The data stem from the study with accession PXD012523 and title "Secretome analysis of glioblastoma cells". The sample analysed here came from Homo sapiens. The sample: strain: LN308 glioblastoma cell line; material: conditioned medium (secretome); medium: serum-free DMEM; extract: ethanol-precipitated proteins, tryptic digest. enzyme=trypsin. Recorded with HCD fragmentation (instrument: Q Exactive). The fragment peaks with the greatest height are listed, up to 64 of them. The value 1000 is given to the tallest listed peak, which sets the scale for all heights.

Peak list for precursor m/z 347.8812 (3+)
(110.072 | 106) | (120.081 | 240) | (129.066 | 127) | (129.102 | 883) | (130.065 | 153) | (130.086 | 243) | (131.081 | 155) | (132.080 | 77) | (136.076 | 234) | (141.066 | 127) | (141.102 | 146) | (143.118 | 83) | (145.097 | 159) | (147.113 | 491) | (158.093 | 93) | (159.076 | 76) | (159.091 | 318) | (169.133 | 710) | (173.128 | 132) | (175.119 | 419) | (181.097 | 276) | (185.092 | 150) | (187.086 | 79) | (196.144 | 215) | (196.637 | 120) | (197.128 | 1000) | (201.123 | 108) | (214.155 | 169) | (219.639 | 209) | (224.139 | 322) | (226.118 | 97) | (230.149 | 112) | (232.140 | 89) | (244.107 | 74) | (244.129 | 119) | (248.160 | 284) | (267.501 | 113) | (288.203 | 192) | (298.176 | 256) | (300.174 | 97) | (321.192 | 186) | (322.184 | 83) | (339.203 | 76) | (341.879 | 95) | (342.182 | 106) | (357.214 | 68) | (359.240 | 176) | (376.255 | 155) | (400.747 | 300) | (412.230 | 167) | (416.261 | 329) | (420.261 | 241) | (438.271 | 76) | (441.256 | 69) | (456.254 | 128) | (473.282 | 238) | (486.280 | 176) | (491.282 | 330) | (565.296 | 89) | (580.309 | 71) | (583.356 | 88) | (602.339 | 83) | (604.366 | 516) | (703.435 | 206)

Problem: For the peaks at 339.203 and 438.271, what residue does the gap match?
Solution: The interval measures 99.068 and matches valine (V), residue mass 99.068.

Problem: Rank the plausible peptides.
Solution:
* QLPVLDKTK (prob. 0.99)

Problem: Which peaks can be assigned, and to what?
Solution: y1-H2O = 129.10; y1-NH3 = 130.09; y1 = 147.11; a2 = 214.16; b2-H2O = 224.14; y2-H2O = 230.15; y2 = 248.16; y7(3+) = 267.50; b3-H2O = 321.19; b3 = 339.20; p-H2O(3+) = 341.88; int LDK = 357.21; y3 = 376.26; y7(2+) = 400.75; b4-H2O = 420.26; b4 = 438.27; y4 = 491.28; y5 = 604.37; y6 = 703.44
Another precursor seems to contribute: ANRVWGALR (3+, m/z 348.20): y1 = 175.12; y2 = 288.20; y3 = 359.24; y4 = 416.26; b4 = 441.26; y5 = 602.34